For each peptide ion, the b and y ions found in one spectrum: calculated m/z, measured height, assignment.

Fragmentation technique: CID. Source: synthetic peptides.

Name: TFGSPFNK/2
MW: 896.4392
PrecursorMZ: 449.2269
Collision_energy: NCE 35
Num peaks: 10
147.113 1 y1
249.123 31 b2
306.145 2 b3
393.177 5 b4
398.703 4 y7++
505.277 10 y4
592.309 4 y5
649.330 100 y6
751.341 2 b7
796.399 1 y7

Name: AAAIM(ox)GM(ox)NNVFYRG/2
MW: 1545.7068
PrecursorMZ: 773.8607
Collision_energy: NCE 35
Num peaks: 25
232.140 6 y2
327.203 4 b4
395.204 32 y3
474.238 11 b5
531.260 3 b6
537.245 2 y9++
542.272 100 y4
610.763 27 y10++
641.341 13 y5
667.305 39 y11++
678.295 7 b7
702.824 45 y12++
736.345 47 b13++
738.342 10 y13++
755.383 27 y6
792.338 5 b8
869.426 13 y7
906.381 7 b9
1005.449 59 b10
1016.462 7 y8
1073.483 63 y9
1152.518 24 b11
1220.519 44 y10
1315.581 17 b12
1333.603 2 y11

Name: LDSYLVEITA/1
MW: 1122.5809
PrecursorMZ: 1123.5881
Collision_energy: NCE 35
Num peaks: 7
479.214 2 b4
592.298 6 b5
645.382 2 y6
691.366 12 b6
820.409 42 b7
933.493 100 b8
1034.540 55 b9

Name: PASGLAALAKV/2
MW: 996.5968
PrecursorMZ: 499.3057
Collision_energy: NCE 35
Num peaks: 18
169.097 16 b2
246.181 16 y2
256.129 9 b3
313.151 10 b4
317.218 13 y3
426.235 19 b5
430.302 13 y4
440.766 43 b10++
450.779 1 y10++
568.309 19 b7
572.377 32 y6
681.393 23 b8
685.461 8 y7
742.482 18 y8
752.430 64 b9
829.514 100 y9
880.525 8 b10
900.551 22 y10

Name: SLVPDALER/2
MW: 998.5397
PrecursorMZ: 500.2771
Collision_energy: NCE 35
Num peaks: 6
201.123 24 b2
300.192 35 b3
350.685 13 y6++
400.219 21 y7++
700.362 100 y6
799.431 13 y7

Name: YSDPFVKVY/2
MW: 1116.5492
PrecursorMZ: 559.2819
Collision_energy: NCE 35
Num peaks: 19
182.081 23 y1
251.103 16 b2
281.150 11 y2
328.194 2 y5++
366.130 35 b3
376.721 11 y6++
409.245 40 y3
434.234 29 y7++
463.182 2 b4
468.745 21 b8++
508.313 8 y4
610.251 5 b5
655.381 8 y5
709.319 38 b6
752.434 100 y6
837.414 15 b7
867.461 44 y7
936.483 66 b8
954.493 8 y8